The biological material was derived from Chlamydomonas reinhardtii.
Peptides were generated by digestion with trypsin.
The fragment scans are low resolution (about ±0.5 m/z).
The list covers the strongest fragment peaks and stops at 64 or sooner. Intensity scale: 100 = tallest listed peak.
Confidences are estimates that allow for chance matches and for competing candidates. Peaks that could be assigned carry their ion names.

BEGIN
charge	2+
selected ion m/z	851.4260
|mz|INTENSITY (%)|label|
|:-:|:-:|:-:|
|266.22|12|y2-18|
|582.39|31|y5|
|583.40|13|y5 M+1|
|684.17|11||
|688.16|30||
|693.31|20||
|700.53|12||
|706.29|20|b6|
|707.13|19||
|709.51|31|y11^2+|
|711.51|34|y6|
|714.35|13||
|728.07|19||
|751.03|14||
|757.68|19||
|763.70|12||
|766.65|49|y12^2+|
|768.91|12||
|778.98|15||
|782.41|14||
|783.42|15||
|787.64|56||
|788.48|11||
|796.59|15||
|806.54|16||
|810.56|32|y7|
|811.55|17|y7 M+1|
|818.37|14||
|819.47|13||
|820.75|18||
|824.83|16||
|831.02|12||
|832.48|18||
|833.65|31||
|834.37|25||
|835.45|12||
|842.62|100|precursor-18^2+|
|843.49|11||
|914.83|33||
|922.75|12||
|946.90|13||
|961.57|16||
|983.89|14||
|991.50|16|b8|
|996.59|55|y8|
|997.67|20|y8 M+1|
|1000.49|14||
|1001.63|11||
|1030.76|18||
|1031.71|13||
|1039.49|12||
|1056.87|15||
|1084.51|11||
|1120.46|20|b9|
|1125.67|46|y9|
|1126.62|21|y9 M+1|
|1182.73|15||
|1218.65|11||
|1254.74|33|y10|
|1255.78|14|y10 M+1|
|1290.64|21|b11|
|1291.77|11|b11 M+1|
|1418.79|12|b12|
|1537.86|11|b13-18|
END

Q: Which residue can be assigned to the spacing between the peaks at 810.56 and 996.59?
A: The match is tryptophan (W): gap 186.03, residue mass 186.08.

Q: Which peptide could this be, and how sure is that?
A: GLNYEEWVEGLKHK
Estimated probability: 99%